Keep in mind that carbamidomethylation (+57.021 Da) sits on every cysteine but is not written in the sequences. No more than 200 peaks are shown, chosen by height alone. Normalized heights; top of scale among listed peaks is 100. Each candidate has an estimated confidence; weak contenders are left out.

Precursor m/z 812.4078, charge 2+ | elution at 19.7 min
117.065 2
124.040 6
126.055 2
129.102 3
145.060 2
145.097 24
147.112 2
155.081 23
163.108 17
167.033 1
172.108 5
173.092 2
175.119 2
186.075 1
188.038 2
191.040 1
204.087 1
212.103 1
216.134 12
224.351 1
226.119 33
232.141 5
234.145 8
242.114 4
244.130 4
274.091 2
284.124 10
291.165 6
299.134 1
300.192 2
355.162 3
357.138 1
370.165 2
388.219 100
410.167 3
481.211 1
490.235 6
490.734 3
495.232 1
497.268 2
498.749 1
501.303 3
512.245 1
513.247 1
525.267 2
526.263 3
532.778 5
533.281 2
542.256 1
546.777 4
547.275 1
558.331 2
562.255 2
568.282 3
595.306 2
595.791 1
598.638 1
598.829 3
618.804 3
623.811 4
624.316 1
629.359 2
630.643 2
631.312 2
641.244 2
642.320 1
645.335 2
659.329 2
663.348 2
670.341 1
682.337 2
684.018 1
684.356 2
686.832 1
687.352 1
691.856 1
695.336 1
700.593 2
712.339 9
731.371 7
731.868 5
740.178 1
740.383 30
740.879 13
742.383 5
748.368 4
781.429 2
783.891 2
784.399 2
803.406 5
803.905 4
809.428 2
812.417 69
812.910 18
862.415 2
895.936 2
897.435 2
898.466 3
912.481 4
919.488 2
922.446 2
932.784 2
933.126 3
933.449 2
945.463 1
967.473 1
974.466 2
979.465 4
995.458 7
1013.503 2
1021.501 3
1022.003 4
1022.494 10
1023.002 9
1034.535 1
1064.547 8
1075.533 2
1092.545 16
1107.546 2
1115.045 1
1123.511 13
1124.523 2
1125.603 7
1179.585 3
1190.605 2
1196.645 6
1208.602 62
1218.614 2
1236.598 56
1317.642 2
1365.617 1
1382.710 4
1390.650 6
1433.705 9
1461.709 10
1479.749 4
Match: unassigned
Precursor neutral mass: 1622.801 Da

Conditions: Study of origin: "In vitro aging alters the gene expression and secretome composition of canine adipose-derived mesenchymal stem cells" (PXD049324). The sample is from Canis lupus familiaris. Experimental condition: strain: adipose-derived mesenchymal stem cells; material: secretome (conditioned culture medium); health: healthy donor; medium: serum-free DMEM low glucose, 48 h; extract: TCA/deoxycholate protein precipitation, trypsin digest. Cleaved with trypsin. The experiment used Q Exactive Plus as its mass spectrometer.